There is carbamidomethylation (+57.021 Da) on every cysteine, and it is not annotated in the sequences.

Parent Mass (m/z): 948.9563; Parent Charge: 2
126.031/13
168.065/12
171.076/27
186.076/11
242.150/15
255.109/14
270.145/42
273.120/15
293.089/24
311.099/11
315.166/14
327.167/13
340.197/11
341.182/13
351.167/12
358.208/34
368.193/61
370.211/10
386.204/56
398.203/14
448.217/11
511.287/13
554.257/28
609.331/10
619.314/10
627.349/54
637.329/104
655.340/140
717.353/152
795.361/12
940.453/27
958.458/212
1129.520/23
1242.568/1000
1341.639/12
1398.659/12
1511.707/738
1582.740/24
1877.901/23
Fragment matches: 448.217: y4, 717.353: y7, 958.458: y10, 1129.520: y12, 1242.568: y13, 1341.639: y14, 1398.659: y15, 1511.707: y16, 1582.740: y17, 315.166: b4, 386.204: b5, 655.340: b8, 273.120: y2-17, 368.193: b5-18, 637.329: b8-18, 358.208: a5, 627.349: a8, 171.076: internal P(ox)G, 242.150: internal IGA, 270.145: internal P(ox)GV, 327.167: internal GVP(ox)G, 341.182: internal AP(ox)GV, 554.257: internal P(ox)GVP(ox)GN
Match: GSIGAP(ox)GVP(ox)GNP(ox)GAP(ox)GVTGDR (40%)
Measured neutral mass: 1895.898 Da

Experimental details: In terms of species, the sample is from Exaiptasia diaphana. Experimental condition: material: whole anemones; extract: TiO2 phosphopeptide enrichment after high pH fractionation. The digest was prepared with trypsin. Fragment peaks have been charge-reduced to 1+ wherever their charge could be determined.